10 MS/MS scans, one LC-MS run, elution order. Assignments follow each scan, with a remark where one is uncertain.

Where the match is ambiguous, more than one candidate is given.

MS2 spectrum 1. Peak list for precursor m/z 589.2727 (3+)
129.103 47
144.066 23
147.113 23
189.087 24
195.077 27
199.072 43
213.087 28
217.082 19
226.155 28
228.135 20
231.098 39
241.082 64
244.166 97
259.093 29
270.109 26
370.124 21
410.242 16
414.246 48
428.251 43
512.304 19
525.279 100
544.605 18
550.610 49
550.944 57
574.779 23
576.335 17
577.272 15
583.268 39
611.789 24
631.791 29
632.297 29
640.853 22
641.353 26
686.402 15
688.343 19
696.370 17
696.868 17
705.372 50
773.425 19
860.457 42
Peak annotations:
147.113 y1
244.166 y2
428.251 y4
259.093 b2
129.103 y1-H2O
226.155 y2-H2O
410.242 y4-H2O
512.304 y9-H3PO4²⁺
576.335 y10-H3PO4²⁺
640.853 y11-H3PO4²⁺
705.372 y12-H3PO4²⁺
241.082 b2-H2O
370.124 b3-H2O
577.272 b9-H2O²⁺
231.098 a2
583.268 prec-H2O³⁺
414.246 int KRE
641.353 y11-H3PO4²⁺ isotope
Best match: EEEEQLKRES[+79.9663]PSPK - 80%; or EEEEQLKRESPS[+79.9663]PK - 10%
The site of the modification is ambiguous.

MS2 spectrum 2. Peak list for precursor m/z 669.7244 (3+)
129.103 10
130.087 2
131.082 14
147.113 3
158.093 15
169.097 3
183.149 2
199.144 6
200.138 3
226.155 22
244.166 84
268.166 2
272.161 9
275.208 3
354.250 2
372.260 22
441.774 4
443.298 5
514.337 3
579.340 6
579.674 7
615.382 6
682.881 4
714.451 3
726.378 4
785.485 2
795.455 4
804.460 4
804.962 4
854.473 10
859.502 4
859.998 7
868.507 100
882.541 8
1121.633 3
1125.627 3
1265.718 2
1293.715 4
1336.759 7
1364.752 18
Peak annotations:
147.113 y1
275.208 y2
372.260 y3
443.298 y4
514.337 y5
615.382 y6
714.451 y7
785.485 y8
882.541 y9
441.774 y9²⁺
868.507 y16²⁺
579.340 y16³⁺
272.161 b2
1125.627 b9
1293.715 b11
129.103 y1-H2O
130.087 y1-NH3
354.250 y3-H2O
859.502 y16-H2O²⁺
859.998 y16-NH3²⁺
131.082 a1
244.166 a2
1265.718 a11
169.097 int PA
226.155 int KP
268.166 int PAV
726.378 int PITREE
579.674 y16³⁺ isotope
Best match: [+57.0215]-TIPITREEKPAVTAAPKK - 70%

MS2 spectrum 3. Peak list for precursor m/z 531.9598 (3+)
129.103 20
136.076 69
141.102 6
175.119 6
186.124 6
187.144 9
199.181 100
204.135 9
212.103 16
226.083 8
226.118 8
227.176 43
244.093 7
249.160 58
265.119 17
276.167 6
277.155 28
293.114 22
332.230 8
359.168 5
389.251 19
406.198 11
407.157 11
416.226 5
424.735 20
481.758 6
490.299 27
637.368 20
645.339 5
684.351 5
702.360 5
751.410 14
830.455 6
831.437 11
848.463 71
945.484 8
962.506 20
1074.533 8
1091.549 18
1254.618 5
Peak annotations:
204.135 y1
332.230 y2
389.251 y3
490.299 y4
637.368 y5
751.410 y6
848.463 y7
424.735 y7²⁺
962.506 y8
481.758 y8²⁺
1091.549 y9
1254.618 y10
684.351 y11²⁺
227.176 b2
186.124 y1-H2O
830.455 y7-H2O
831.437 y7-NH3
416.226 y7-NH3²⁺
945.484 y8-NH3
1074.533 y9-NH3
199.181 a2
212.103 int NP
226.083 int EN-H2O
244.093 int EN
249.160 int LY-CO
265.119 int YE-CO
277.155 int LY
293.114 int YE
406.198 int LYE
407.157 int YEN
645.339 int PNFTGK
136.076 immonium Y
Best match: IILYENPNFTGKK[+57.0215] - 45%; or IILYENPNFTGK[+57.0215]K - 30%
The site of the modification is ambiguous.

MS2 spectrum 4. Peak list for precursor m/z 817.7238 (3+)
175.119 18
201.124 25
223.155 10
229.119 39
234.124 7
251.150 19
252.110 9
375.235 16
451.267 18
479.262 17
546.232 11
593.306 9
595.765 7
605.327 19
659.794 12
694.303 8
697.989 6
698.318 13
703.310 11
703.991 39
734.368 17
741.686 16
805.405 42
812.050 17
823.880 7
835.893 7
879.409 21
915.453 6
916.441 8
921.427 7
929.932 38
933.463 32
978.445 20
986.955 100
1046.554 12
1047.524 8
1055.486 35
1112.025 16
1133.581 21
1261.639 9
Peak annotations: nothing assigned
Best match: unassigned

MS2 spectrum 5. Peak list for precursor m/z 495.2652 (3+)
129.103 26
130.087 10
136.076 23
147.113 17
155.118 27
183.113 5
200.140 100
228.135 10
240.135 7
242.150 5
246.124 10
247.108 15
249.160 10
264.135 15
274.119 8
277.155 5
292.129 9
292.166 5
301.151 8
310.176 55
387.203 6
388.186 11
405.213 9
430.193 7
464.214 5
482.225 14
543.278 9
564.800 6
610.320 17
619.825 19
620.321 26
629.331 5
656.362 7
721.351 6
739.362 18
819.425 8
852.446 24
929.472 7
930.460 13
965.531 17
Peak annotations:
147.113 y1
310.176 y2
482.225 y4
610.320 y5
739.362 y6
852.446 y7
965.531 y8
564.800 y9²⁺
228.135 b2
129.103 y1-H2O
130.087 y1-NH3
292.166 y2-H2O
464.214 y4-H2O
721.351 y6-H2O
619.825 y10-H2O²⁺
620.321 y10-NH3²⁺
200.140 a2
242.150 int LQ
249.160 int YL-CO
264.135 int QY-CO
277.155 int YL
292.129 int QY
301.151 int KGD
405.213 int LQY
430.193 int EKGD
136.076 immonium Y
Best match: [+57.0215]-GLQYLLEKGDYK - 70%

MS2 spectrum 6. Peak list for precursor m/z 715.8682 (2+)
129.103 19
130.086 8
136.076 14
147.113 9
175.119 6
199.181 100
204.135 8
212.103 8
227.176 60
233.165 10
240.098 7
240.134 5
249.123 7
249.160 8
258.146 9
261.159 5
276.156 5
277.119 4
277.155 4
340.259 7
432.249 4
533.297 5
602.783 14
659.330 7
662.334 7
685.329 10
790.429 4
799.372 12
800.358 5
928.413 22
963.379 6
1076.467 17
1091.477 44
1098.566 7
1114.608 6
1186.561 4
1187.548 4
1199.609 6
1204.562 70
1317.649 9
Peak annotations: nothing assigned
Best match: unidentified

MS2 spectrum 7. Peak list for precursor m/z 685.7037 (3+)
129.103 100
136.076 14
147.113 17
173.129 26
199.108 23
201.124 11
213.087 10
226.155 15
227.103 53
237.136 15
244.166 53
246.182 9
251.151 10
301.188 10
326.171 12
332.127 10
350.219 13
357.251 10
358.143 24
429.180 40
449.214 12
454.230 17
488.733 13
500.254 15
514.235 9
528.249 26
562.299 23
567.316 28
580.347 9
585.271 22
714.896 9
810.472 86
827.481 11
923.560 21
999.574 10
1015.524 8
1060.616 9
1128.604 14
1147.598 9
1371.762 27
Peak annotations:
147.113 y1
244.166 y2
357.251 y3
810.472 y7
923.560 y8
1060.616 y9
580.347 y10²⁺
1371.762 y12
514.235 b4
585.271 b5
129.103 a1
226.155 a2
199.108 int PE-CO
213.087 int PD
227.103 int PE
237.136 int VH
251.151 int HL
326.171 int PEV
332.127 int EMA
350.219 int VHL
358.143 int PEM
429.180 int PEMA
449.214 int PDVH
454.230 int PEVQ
528.249 int PEMAV
562.299 int PDVHL
567.316 int PEVQL
Best match: [+57.0215]-VPEMAVPDVHLPEVQLPK - 60%; or VPEM[+57.0215]AVPDVHLPEVQLPK - 10%
The site of the modification is ambiguous.

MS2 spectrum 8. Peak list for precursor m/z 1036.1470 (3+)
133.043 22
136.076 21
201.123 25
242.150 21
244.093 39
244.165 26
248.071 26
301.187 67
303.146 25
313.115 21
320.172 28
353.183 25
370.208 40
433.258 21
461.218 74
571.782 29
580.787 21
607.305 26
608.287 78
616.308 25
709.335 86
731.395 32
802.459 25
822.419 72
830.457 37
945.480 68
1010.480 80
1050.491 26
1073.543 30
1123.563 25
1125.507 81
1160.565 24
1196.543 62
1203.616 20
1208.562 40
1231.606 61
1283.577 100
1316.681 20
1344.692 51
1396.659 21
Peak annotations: nothing assigned
Best match: not identified

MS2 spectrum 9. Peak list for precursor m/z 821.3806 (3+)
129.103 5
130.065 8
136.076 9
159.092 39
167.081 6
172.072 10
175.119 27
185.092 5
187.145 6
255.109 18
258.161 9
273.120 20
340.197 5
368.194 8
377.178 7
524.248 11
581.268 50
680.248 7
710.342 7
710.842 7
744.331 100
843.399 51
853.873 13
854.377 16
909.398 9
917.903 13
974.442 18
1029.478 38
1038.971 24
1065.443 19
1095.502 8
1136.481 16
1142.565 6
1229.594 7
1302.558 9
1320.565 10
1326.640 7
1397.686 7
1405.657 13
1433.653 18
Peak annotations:
175.119 y1
377.178 y3
524.248 y4
581.268 y5
744.331 y6
843.399 y7
1029.478 y8
1142.565 y9
1229.594 y10
1326.640 y11
1397.686 y12
853.873 y15²⁺
917.903 y16²⁺
974.442 y17²⁺
1038.971 y18²⁺
1095.502 y19²⁺
172.072 b2
273.120 b3
1065.443 b10
1136.481 b11
1320.565 b13
1433.653 b14
909.398 y16-NH3²⁺
255.109 b3-H2O
368.194 b4-H2O
1302.558 b13-H2O
1405.657 a14
167.081 int PS-H2O
185.092 int PS
136.076 immonium Y
159.092 immonium W
854.377 y15²⁺ isotope
Best match: GNTIEIQGDDAPSLWVYGFSDR plus a sodium ion in place of a proton (+21.982 Da), site not determined - 90%

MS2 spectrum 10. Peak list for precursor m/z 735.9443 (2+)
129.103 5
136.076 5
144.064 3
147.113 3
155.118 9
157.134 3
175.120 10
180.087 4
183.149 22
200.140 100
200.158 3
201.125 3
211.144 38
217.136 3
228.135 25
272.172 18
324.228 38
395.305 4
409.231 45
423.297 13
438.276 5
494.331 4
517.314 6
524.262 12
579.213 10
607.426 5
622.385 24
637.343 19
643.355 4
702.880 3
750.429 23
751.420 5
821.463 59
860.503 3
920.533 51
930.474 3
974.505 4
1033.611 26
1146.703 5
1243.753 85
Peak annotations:
175.120 y1
272.172 y2
409.231 y3
524.262 y4
637.343 y5
750.429 y6
821.463 y7
920.533 y8
1033.611 y9
517.314 y9²⁺
1146.703 y10
1243.753 y11
622.385 y11²⁺
228.135 b2
438.276 b4
200.140 a2
183.149 int LP-CO
211.144 int LP
324.228 int LPL
423.297 int PLLV
494.331 int PLLVA
Best match: [+57.0215]-GLPLLVALLDHPR - 55%

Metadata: Biological source: Homo sapiens. The study quantifies dehydroalanine and dehydrobutyrine modifications on human lens proteins as a function of donor age and age-related nuclear cataract. Lenses from donors of different age groups, with or without cataract, were dissected into regions and fractionated by solubility before label-free proteomics. Sample conditions: material: lens fiber cells; extract: urea-insoluble fraction. Proteolytic enzyme: trypsin. The peptide ions were fragmented by HCD; the mass spectrometer was Q Exactive.